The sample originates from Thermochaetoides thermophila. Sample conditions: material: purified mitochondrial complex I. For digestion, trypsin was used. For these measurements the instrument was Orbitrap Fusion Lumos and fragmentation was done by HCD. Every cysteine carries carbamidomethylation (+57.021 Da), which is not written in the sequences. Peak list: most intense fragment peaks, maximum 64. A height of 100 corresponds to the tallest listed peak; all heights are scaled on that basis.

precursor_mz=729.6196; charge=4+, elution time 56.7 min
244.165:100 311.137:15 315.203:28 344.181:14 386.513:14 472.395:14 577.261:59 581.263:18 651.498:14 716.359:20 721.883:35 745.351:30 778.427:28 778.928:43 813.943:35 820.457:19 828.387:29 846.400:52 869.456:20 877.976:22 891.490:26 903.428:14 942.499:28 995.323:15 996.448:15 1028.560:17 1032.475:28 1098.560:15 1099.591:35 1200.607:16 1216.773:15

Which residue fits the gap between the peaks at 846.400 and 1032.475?
The residue matching the gap of 186.075 is tryptophan (W), residue mass 186.079.

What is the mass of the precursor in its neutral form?
With 1.00728 as the proton mass, (m/z − 1.00728) × 4 = 2914.449 Da.

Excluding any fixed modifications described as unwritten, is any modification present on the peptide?
The answer is no.

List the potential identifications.
  DGKFEPATWEQALTEIAHAYQTLAPK (confidence 0.99)

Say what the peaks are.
{"244.165": "y2+", "315.203": "y3+", "344.181": "int. LTE", "577.261": "b5+", "581.263": "b10++", "721.883": "y13++", "745.351": "b7+", "778.427": "y14++", "778.928": "y14++ iso1", "813.943": "y15++", "820.457": "y7+", "828.387": "b8-H2O+", "846.400": "b8+", "869.456": "y16-NH3++", "877.976": "y16++", "891.490": "y8+", "942.499": "y17++", "1028.560": "y9+", "1032.475": "b9+", "1099.591": "y10+"}

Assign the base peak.
That's y2+ at m/z 244.165, in other words the last 2 residues (PK), charge 1+.

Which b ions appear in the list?
b5, b7, b8, b9 and b10.